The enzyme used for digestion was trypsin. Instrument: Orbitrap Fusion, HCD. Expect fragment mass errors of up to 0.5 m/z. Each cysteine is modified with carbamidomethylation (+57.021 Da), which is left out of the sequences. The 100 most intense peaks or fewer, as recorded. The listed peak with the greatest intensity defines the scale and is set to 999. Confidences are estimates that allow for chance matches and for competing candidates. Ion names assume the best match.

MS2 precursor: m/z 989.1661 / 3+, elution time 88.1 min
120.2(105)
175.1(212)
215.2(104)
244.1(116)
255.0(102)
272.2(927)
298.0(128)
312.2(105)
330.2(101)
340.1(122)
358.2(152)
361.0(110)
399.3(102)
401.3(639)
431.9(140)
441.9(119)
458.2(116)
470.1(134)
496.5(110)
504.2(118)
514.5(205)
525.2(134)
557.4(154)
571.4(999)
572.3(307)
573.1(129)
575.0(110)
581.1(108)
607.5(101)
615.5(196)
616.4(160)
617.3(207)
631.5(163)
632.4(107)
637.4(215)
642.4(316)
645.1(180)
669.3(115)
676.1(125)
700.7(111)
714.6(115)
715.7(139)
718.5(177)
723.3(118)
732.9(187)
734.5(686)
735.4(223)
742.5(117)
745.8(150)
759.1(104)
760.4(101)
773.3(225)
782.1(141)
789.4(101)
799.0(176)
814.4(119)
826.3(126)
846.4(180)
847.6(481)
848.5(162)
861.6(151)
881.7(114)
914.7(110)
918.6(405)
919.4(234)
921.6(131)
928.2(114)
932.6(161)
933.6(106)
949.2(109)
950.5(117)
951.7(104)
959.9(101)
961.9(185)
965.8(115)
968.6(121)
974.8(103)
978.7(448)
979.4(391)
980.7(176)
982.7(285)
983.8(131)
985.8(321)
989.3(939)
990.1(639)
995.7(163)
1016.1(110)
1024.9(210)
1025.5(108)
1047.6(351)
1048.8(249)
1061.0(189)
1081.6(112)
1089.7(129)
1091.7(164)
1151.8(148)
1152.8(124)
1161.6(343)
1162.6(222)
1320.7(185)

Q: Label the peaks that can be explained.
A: 175.1 (y1+ +R), 272.2 (y2+ +P), 401.3 (y3+ +E), 571.4 (y5+ +GL), 734.5 (y6+ +Y), 847.6 (y7+ +I), 918.6 (y8+ +A), 504.2 (b4+), 617.3 (b5+ +I), 718.5 (b6+ +T), 932.6 (b8+ +TL), 782.1 (b16++), 846.4 (b17++ +E), 959.9 (y19++ or b19++), 1047.6 (y9+ or b9+), 1161.6 (y10+ or b11+), 572.3 (y5+ isotope), 735.4 (y6+ isotope), 848.5 (y7+ isotope), 919.4 (y8+ isotope), 933.6 (b8+ isotope)

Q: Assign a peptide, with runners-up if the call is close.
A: M(ox)KLDITTLDGGSAGSVELNEAIYGLEPR [confident]